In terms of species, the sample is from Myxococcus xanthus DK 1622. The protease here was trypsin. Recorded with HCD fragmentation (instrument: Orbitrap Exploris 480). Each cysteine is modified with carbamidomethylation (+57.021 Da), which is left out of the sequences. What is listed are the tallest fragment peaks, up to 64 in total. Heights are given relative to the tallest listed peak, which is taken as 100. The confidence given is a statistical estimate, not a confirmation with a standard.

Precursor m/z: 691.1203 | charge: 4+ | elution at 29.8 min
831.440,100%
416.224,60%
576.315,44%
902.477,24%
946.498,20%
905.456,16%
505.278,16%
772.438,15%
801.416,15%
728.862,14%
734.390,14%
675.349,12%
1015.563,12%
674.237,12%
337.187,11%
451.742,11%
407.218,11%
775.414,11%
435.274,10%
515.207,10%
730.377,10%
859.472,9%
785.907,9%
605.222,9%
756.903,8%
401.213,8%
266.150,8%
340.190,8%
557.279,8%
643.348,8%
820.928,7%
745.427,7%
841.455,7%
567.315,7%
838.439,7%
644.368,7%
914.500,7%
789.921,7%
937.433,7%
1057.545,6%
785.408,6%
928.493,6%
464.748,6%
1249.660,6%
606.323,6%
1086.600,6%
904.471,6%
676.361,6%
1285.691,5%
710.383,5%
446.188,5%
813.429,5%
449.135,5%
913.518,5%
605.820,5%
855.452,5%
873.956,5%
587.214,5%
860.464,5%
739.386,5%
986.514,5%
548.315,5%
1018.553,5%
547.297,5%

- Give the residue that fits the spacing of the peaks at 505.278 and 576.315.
  That is a gap of 71.037, so it matches alanine (A) (residue mass 71.037).

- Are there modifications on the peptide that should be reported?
  No reportable modification.

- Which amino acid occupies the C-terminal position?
  K, lysine.

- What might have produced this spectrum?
  KYNVAPVSSPIEVQYAIAPGTAMVQK (98%)

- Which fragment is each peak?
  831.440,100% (y8)
416.224,60% (y8^2)
576.315,44% (b5)
902.477,24% (y9)
946.498,20% (b9)
905.456,16% (?)
505.278,16% (b4)
772.438,15% (b7)
801.416,15% (?)
728.862,14% (?)
734.390,14% (y7)
675.349,12% (?)
1015.563,12% (y10)
674.237,12% (?)
337.187,11% (b6^2)
451.742,11% (y9^2)
407.218,11% (y8-H2O^2)
775.414,11% (?)
435.274,10% (?)
515.207,10% (?)
730.377,10% (internal PIEVQY)
859.472,9% (b8)
785.907,9% (?)
605.222,9% (?)
756.903,8% (b14^2)
401.213,8% (?)
266.150,8% (?)
340.190,8% (?)
557.279,8% (internal PGTAMV)
643.348,8% (b12^2)
820.928,7% (?)
745.427,7% (?)
841.455,7% (b8-H2O)
567.315,7% (internal PIEVQ)
838.439,7% (b15^2)
644.368,7% (?)
914.500,7% (?)
789.921,7% (?)
937.433,7% (?)
1057.545,6% (?)
785.408,6% (?)
928.493,6% (b9-H2O)
464.748,6% (b9-H2O^2)
1249.660,6% (y12)
606.323,6% (?)
1086.600,6% (y11)
904.471,6% (?)
676.361,6% (?)
1285.691,5% (b12)
710.383,5% (?)
446.188,5% (?)
813.429,5% (y8-H2O)
449.135,5% (?)
913.518,5% (?)
605.820,5% (?)
855.452,5% (?)
873.956,5% (b16^2)
587.214,5% (?)
860.464,5% (?)
739.386,5% (?)
986.514,5% (y19-H2O^2)
548.315,5% (?)
1018.553,5% (?)
547.297,5% (?)

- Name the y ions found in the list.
  y7, y8, y9, y10, y11 and y12.

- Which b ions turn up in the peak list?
  b4, b5, b6, b7, b8, b9, b12, b14, b15 and b16.